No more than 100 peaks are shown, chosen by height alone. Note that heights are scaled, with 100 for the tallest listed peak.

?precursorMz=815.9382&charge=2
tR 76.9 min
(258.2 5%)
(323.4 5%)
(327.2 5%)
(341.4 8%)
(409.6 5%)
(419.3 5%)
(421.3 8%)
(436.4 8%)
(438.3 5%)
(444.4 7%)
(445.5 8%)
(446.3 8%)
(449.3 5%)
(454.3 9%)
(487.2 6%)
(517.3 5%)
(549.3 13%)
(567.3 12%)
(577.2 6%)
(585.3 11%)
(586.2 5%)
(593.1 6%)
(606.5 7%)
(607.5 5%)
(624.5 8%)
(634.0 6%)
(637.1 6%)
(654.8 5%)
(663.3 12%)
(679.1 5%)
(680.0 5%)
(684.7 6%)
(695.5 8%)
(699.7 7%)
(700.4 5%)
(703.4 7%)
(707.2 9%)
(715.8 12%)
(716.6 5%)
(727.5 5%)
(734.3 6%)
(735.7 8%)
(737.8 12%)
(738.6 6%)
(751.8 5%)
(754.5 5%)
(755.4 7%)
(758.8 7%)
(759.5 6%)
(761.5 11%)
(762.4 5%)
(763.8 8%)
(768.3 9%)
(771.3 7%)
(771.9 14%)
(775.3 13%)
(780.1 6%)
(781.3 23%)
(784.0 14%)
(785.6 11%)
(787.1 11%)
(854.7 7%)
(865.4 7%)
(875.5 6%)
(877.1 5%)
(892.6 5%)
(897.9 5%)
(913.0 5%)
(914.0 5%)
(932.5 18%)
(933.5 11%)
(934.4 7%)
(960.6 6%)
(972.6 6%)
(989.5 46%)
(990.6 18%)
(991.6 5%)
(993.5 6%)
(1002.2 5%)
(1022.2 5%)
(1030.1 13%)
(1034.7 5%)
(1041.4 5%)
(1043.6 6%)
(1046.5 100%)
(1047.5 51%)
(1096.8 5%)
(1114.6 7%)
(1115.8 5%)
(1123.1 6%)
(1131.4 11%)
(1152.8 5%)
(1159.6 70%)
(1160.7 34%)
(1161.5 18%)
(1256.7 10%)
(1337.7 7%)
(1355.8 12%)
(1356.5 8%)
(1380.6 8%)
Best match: GVTTIIGGGD[Carbamidomethyl]SVAAVEK
Estimated confidence: 0.75
Observed mass: 1629.862 Da
Peak identities: y5 (517.3) | y7 (703.4) | y8 (875.5) | y9 (932.5) | y10 (989.5) | y11 (1046.5) | y12 (1159.6) | y15++ (737.8) | b6 (585.3) | b12 (1114.6) | b14 (1256.7) | b15 (1355.8) | b5-H2O (454.3) | b6-H2O (567.3) | b15-H2O (1337.7) | a5 (444.4) | b6 iso1 (586.2) | y9 iso1 (933.5) | y10 iso1 (990.6) | y11 iso1 (1047.5) | b12 iso1 (1115.8) | y12 iso1 (1160.7)

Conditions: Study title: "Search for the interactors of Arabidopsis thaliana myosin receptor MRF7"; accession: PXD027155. The origin of the sample is Arabidopsis thaliana. Sample details: strain: Col-0; material: whole seedlings; genotype: wild type; treatment: GFP-Trap pull-down; time: 2 weeks; medium: half-strength MS agar; extract: GFP-Trap co-immunoprecipitate, in-gel trypsin digest. Digestion of the proteins employed trypsin. Spectra were recorded on LTQ Orbitrap Velos using CID fragmentation. Fragment m/z values are accurate only to about 0.5.